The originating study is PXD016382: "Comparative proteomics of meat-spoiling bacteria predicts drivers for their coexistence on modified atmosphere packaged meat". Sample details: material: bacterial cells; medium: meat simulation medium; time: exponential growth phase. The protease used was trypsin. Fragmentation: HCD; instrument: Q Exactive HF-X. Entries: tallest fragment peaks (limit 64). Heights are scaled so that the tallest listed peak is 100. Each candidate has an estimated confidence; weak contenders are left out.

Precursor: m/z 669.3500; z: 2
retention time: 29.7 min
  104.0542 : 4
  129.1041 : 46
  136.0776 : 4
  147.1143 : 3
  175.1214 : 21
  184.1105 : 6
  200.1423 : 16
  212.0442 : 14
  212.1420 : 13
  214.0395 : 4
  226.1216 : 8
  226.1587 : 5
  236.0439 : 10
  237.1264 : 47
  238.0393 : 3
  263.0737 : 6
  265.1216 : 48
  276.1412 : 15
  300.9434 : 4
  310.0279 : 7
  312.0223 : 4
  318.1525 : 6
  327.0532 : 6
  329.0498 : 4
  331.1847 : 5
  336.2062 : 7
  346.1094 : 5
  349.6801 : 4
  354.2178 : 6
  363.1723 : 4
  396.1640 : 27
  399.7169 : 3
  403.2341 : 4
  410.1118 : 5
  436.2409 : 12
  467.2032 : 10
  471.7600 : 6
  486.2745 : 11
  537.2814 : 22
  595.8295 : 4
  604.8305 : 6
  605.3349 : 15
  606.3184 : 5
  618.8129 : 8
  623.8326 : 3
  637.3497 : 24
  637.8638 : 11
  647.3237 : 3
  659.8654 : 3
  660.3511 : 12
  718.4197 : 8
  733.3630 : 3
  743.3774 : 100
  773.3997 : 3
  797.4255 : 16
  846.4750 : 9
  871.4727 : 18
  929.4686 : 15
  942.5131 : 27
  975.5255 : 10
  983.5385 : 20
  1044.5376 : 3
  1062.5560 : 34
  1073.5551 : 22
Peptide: M[Oxidation]KSEQISETIR
Confidence: high
PTMs: oxidation on M1 | Chemical formula: C54H96N16O21S | Mass error: +14.8 ppm | Share of listed intensity explained: 22% | Cleavages seen: 7 of 10 | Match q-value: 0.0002 | Organism: Carnobacterium maltaromaticum | Order not fixed by the main ion series: S7-I10
Fragment ions: 104.0542 = immonium M, 175.1214 = y1, 212.1420 = b2-CH4SO, 276.1412 = b2, 363.1723 = b3, 595.8295 = y10++, 605.3349 = y5, 637.3497 = precursor-CH4SO++, 660.3511 = precursor-H2O++, 718.4197 = y6, 733.3630 = b6, 846.4750 = y7, 975.5255 = y8, 1044.5376 = y9-H2O, 1062.5560 = y9